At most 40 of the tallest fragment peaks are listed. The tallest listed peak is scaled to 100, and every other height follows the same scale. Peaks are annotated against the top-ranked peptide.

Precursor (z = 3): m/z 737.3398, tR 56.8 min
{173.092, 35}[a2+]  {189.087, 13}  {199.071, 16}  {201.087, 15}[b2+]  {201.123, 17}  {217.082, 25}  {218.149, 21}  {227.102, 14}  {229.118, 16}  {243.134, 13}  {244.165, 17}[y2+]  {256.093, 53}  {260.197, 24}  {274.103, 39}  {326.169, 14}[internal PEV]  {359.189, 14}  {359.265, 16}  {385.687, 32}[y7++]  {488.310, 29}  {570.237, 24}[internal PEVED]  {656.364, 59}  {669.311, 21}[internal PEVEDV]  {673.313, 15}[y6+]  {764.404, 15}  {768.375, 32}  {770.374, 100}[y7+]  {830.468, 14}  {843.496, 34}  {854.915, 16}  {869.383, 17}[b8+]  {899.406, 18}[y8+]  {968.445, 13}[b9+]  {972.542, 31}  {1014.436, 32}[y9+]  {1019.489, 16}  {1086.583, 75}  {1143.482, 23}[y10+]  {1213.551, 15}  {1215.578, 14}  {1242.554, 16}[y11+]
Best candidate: AEPEVEDVVVEDEPADNEPK
Conf.: strong
Not ruled out: none
Calculated monoisotopic mass: 2208.9910 Da
Precursor error: +3.0 ppm
Intensity explained: 38%
Backbone bonds with an ion: 9 of 19
Protein's organism: Nasonia vitripennis
Cleavage: one end was not made by the enzyme
Residues the ladder does not order: A1-E2, P3-V8, A15-E18, P19-K20

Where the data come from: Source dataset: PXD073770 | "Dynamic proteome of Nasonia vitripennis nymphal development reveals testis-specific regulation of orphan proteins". Sample source (organism): Nasonia vitripennis. The peptides come from proteins digested with trypsin. The experiment used Q Exactive HF as its mass spectrometer.